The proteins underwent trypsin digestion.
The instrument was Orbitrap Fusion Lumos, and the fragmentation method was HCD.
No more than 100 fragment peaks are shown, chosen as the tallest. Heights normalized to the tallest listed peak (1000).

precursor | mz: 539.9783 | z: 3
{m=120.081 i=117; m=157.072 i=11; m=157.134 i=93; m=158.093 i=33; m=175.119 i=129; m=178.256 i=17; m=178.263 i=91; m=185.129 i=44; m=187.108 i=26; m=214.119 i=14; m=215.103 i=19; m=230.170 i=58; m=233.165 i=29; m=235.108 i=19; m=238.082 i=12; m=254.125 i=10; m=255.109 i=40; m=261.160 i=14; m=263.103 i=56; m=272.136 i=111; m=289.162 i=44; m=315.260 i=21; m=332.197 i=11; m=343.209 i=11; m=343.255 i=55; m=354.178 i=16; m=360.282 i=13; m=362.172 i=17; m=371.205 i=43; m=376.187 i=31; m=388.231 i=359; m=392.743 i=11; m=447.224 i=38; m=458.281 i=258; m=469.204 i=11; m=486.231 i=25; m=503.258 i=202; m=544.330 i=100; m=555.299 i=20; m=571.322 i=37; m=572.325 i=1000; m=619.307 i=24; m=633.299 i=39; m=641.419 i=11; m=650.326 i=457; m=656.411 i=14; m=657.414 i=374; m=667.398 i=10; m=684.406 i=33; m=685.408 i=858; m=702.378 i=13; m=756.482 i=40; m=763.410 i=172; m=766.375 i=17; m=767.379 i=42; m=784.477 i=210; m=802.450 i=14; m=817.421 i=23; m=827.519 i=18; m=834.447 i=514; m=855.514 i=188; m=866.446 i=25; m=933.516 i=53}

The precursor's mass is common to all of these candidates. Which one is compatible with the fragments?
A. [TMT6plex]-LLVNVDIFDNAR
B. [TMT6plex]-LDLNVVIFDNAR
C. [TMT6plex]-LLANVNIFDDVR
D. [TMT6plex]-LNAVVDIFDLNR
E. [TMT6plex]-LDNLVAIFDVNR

E ([TMT6plex]-LDNLVAIFDVNR). Count of matched b and y ions: 2 for A, 7 for B, 3 for C, 3 for D and 14 for E.

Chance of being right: 0.99
Annotated peaks: 175.119 [y1], 289.162 [y2], 388.231 [y3], 503.258 [y4], 650.326 [y5], 763.410 [y6], 834.447 [y7], 933.516 [y8], 343.255 [b1], 458.281 [b2], 572.325 [b3], 685.408 [b4], 784.477 [b5], 855.514 [b6], 158.093 [y1-NH3], 272.136 [y2-NH3], 371.205 [y3-NH3], 486.231 [y4-NH3], 633.299 [y5-NH3], 817.421 [y7-NH3], 555.299 [b3-NH3], 667.398 [b4-H2O], 315.260 [a1], 544.330 [a3], 657.414 [a4], 756.482 [a5], 827.519 [a6], 157.134 [int. AI-CO], 185.129 [int. AI], 187.108 [int. DV-CO], 214.119 [int. VN], 215.103 [int. DV], 233.165 [int. IF-CO], 235.108 [int. FD-CO], 261.160 [int. IF], 263.103 [int. FD], 332.197 [int. AIF], 362.172 [int. FDV], 376.187 [int. IFD], 447.224 [int. AIFD], 120.081 [immonium F], 230.170 [whole tag]